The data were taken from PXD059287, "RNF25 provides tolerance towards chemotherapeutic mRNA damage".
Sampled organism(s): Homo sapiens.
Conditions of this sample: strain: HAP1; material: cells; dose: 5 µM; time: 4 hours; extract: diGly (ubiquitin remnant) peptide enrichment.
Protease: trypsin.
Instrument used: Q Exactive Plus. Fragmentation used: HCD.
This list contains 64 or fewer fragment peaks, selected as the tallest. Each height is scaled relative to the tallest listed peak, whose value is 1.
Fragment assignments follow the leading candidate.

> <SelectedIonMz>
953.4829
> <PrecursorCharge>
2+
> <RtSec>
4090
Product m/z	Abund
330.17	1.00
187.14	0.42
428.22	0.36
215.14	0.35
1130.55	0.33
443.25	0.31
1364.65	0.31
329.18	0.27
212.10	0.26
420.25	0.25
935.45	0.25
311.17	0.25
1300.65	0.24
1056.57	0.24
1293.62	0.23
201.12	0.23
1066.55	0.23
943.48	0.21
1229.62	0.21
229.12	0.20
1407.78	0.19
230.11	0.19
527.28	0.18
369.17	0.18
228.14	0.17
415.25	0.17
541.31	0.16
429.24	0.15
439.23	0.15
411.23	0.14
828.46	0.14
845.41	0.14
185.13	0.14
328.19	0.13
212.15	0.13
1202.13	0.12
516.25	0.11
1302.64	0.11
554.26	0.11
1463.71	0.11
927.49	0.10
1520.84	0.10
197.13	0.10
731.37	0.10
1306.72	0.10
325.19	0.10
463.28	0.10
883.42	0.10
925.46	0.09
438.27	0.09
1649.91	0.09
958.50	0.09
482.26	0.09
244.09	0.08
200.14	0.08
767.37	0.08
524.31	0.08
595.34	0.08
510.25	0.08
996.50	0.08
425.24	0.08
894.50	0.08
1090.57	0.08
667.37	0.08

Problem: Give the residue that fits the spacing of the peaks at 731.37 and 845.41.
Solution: The gap is 114.04, which matches asparagine (N), residue mass 114.04.

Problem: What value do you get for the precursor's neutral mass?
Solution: The m/z less the proton mass (1.00728), all multiplied by 2, is 1904.951 Da.

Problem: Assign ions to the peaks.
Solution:
m/z 330.17: b3
m/z 187.14: a2
m/z 215.14: b2
m/z 1130.55: y11
m/z 443.25: b4
m/z 1364.65: y13
m/z 1300.65: y13-CH4SO
m/z 1293.62: y12
m/z 1066.55: y11-CH4SO
m/z 1229.62: y12-CH4SO
m/z 527.28: y5
m/z 415.25: a4
m/z 845.41: y8
m/z 1463.71: y14
m/z 197.13: b2-H2O
m/z 731.37: y7
m/z 463.28: y5-CH4SO
m/z 958.50: y9
m/z 524.31: b5-H2O
m/z 595.34: b6-H2O
m/z 510.25: y5-NH3
m/z 425.24: b4-H2O
m/z 894.50: y9-CH4SO
m/z 667.37: y7-CH4SO

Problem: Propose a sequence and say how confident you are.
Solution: TIDLVAYGDINGFSAM(ox)AK(+4)
Conf.: 99%

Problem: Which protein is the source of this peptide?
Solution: Alpha-aminoadipic semialdehyde synthase, mitochondrial (AASS, Q9UDR5), residues 855 to 872.

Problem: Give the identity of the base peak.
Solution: You are looking at b3 at m/z 330.17, which corresponds to the first 3 residues (TID), charge 1+.

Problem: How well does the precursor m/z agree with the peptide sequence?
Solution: Compared with the calculated m/z (953.4819), the error amounts to +1.1 ppm.